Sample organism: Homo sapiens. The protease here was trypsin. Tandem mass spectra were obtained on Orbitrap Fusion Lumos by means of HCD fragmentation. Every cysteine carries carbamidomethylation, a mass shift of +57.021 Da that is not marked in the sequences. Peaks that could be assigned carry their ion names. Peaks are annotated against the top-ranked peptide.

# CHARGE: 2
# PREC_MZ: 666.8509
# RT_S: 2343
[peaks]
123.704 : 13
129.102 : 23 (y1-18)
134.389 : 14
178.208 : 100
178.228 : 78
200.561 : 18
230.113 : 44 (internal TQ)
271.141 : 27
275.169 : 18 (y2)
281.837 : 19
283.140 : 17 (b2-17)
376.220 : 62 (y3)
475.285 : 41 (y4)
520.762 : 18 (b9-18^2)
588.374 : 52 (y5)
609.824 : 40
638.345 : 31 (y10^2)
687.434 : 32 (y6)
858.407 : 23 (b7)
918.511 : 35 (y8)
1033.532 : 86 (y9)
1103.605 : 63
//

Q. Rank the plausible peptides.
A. GK(+114.04)DCAVIVTQK
Posterior probability: 0.99

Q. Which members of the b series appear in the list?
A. b7.

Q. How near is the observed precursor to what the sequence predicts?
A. The calculated m/z is 666.8506, so the error is +0.4 ppm.

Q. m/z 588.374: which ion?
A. m/z 588.374 corresponds to y5, i.e. the last 5 residues (IVTQK), charge 1+.